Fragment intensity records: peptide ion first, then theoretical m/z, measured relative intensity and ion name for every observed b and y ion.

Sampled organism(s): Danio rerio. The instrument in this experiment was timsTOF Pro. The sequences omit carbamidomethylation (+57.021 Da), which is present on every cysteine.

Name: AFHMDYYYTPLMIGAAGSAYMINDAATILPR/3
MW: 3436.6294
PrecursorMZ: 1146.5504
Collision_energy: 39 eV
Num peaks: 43
272.17 54 y2
356.17 22 b3
385.26 100 y3
498.34 18 y4
599.39 41 y5
645.27 8 b10++
670.42 14 y6
689.36 20 y12++
701.81 10 b11++
741.46 7 y7
765.30 19 b6
767.33 14 b12++
768.40 14 y14++
796.91 18 y15++
823.87 9 b13++
832.43 6 y16++
852.38 18 b14++
856.49 8 y8
867.95 17 y17++
887.90 17 b15++
896.46 9 y18++
923.42 16 b16++
928.37 7 b7
951.93 12 b17++
953.00 14 y19++
970.53 14 y9
995.45 15 b18++
1018.52 4 y20++
1030.97 18 b19++
1083.62 8 y10
1091.43 14 b8
1112.50 18 b20++
1123.59 7 y22++
1178.02 3 b21++
1192.48 7 b9
1214.66 20 y11
1291.58 10 b23++
1377.72 3 y12
1420.13 13 b26++
1527.20 4 b28++
1533.65 13 b12
1583.74 7 b29++
1646.74 7 b13

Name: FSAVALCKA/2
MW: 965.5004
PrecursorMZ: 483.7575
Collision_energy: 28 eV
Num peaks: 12
218.15 14 y2
235.11 21 b2
306.14 5 b3
378.18 100 y3
405.21 28 b4
476.25 4 b5
491.26 57 y4
562.30 33 y5
589.33 13 b6
661.37 22 y6
732.41 54 y7
819.44 15 y8

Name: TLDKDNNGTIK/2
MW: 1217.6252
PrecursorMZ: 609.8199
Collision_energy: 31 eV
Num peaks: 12
330.17 43 b3
418.27 80 y4
458.26 100 b4
532.31 15 y5
573.29 57 b5
646.35 82 y6
761.38 84 y7
858.40 61 b8
889.47 89 y8
959.44 33 b9
1004.50 21 y9
1072.53 18 b10

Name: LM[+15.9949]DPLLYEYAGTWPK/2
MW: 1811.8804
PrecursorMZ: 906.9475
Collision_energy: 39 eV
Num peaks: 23
244.17 24 y2
261.13 34 b2
376.15 100 b3
430.24 26 y3
473.21 12 b4
531.29 12 y4
586.29 12 b5
588.31 26 y5
659.35 19 y6
699.37 8 b6
822.41 11 y7
862.44 17 b7
951.46 12 y8
991.48 12 b8
1114.52 1 y9
1154.54 6 b9
1225.58 4 b10
1227.60 3 y10
1282.60 3 b11
1340.69 2 y11
1383.65 3 b12
1437.74 6 y12
1552.77 2 y13

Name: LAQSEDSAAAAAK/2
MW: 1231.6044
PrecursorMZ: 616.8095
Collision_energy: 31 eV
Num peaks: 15
289.19 20 y3
313.19 10 b3
400.22 42 b4
431.26 100 y5
502.30 58 y6
529.26 26 b5
589.33 51 y7
644.29 25 b6
704.36 53 y8
731.32 9 b7
833.40 28 y9
920.43 66 y10
944.43 19 b10
1048.49 19 y11
1119.53 19 y12

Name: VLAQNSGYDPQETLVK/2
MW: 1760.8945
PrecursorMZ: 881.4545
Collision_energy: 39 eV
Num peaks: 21
213.16 40 b2
246.18 15 y2
284.20 38 b3
359.27 25 y3
412.26 54 b4
460.31 35 y4
526.30 45 b5
589.36 19 y5
613.33 40 b6
670.35 38 b7
717.41 46 y6
814.47 100 y7
833.42 47 b8
929.49 57 y8
948.44 26 b9
1092.56 13 y9
1149.58 32 y10
1236.61 34 y11
1302.60 6 b12
1350.65 34 y12
1478.71 21 y13

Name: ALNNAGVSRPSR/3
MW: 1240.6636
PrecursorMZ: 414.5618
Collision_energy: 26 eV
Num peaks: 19
258.16 9 y4++
299.17 10 b3
301.67 11 y5++
351.21 12 y6++
359.20 20 y3
379.72 21 y7++
413.21 4 b4
415.24 12 y8++
442.24 15 b9++
472.26 25 y9++
515.30 2 y4
529.28 100 y10++
534.28 13 b11++
585.82 16 y11++
602.34 20 y5
701.41 5 y6
758.43 11 y7
829.46 3 y8
883.47 14 b9

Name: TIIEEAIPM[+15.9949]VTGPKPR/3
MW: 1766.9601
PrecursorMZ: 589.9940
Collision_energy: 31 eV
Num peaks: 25
215.14 11 b2
328.22 12 b3
377.73 6 y7++
451.25 13 y8++
457.27 10 b4
497.32 7 y4
499.78 100 y9++
554.34 16 y5
556.32 16 y10++
586.31 9 b5
591.84 11 y11++
655.39 12 y6
656.36 31 y12++
657.35 15 b6
720.88 32 y13++
754.46 31 y7
770.43 2 b7
777.42 6 y14++
797.43 4 b15++
867.48 5 b8
901.49 5 y8
998.55 8 y9
1113.59 7 b10
1182.67 4 y11
1311.71 5 y12

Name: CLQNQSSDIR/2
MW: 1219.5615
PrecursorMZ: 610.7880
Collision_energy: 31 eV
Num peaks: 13
274.12 28 b2
288.20 51 y2
402.18 80 b3
403.23 80 y3
490.26 39 y4
516.22 26 b4
577.29 37 y5
644.28 10 b5
705.35 12 y6
819.40 100 y7
933.37 14 b8
947.45 26 y8
1060.54 13 y9

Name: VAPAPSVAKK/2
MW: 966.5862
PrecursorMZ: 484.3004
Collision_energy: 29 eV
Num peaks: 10
268.17 8 b3
275.21 14 y2
346.24 4 y3
445.31 18 y4
523.29 8 b6
532.35 18 y5
629.40 100 y6
700.44 17 y7
797.49 39 y8
868.53 13 y9

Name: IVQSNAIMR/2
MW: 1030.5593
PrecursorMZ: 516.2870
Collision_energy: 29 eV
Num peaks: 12
306.16 15 y2
341.22 18 b3
419.24 43 y3
428.25 10 b4
490.28 23 y4
604.32 26 y5
613.33 23 b6
691.36 31 y6
726.41 14 b7
819.41 100 y7
857.45 11 b8
918.48 10 y8

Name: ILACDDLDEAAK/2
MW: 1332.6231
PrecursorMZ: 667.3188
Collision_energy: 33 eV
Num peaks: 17
218.15 39 y2
227.18 87 b2
289.19 51 y3
298.21 84 b3
418.23 78 y4
458.24 45 b4
533.26 98 y5
573.27 13 b5
646.34 100 y6
688.30 33 b6
761.37 57 y7
876.39 70 y8
916.41 36 b8
1036.43 58 y9
1045.45 23 b9
1107.46 58 y10
1220.55 22 y11